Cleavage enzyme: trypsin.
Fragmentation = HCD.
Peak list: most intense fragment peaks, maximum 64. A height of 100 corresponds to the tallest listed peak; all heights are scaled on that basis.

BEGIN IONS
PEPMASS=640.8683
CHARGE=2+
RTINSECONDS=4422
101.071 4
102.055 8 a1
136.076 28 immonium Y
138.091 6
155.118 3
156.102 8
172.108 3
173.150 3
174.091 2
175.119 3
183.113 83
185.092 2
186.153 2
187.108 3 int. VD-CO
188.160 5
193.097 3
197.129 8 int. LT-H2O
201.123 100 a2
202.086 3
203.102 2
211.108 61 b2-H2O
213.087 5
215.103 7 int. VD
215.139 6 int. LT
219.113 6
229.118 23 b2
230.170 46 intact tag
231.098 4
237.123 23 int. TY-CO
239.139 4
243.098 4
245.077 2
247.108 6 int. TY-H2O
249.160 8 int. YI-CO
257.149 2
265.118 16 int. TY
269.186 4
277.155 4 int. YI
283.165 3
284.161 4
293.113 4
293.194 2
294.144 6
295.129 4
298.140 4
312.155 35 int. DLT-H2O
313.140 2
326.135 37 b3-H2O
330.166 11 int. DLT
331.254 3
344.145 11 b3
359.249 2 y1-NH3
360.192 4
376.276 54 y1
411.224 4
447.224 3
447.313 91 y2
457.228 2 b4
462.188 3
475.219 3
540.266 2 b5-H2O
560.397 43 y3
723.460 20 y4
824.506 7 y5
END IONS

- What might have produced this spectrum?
  EVDLTYIAK(+229.16) (99%)

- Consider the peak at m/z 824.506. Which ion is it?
  For m/z 824.506, the assignment is y5: the last 5 residues (TYIAK), charge 1+.

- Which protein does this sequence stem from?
  Transitional endoplasmic reticulum ATPase TER94 (TER94, Q7KN62), residues 666 to 674; number of other genes with the same peptide: 1.

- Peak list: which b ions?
  b2, b3 and b4.

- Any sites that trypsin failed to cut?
  None were missed.